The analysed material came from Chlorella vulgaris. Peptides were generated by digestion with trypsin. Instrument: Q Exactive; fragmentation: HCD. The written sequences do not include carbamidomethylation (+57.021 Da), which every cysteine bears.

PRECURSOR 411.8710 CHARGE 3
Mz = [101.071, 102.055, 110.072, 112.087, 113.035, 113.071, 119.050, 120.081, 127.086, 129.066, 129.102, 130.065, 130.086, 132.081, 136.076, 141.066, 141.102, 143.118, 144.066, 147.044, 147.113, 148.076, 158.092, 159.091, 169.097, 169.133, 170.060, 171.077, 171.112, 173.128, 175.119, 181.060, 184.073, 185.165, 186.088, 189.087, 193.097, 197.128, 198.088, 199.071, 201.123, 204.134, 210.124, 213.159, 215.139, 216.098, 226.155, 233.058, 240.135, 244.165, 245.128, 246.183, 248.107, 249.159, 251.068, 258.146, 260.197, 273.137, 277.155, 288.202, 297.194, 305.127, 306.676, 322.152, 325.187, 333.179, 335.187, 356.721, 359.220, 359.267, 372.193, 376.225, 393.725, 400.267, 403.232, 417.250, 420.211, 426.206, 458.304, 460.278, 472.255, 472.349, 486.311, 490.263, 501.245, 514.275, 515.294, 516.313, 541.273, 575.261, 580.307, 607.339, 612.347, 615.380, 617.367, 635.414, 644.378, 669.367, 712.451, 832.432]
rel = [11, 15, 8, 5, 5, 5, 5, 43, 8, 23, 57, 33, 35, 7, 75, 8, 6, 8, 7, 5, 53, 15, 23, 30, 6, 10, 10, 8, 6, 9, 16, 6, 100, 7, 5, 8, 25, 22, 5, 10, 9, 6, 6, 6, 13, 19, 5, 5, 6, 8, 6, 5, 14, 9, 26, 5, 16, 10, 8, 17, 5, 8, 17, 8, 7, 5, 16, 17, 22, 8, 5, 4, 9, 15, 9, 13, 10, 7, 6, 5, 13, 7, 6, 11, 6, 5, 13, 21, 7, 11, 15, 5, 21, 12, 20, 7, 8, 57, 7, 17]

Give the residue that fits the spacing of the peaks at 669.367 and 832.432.
The distance between the peaks is 163.065, which fits the residue mass of tyrosine (Y), 163.063.

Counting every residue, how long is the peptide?
Residues: 10.

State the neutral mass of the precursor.
1232.591 Da = 3 × (m/z − 1.00728).

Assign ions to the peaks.
147.113 y1; 244.165 y2; 400.267 y3; 515.294 y4; 612.347 y5; 306.676 y5++; 669.367 y6; 335.187 y6++; 832.432 y7; 216.098 b2; 129.102 y1-H2O; 130.086 y1-NH3; 226.155 y2-H2O; 501.245 y8-NH3++; 198.088 b2-H2O; 199.071 b2-NH3; 112.087 immonium R-NH3; 136.076 immonium Y; 159.091 immonium W

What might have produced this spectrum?
TNWYGPDRPK [99%]

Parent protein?
Chlorophyll a-b binding protein, chloroplastic (D9Q98_006051, A0A9D4Z0X1), residues 54 to 63.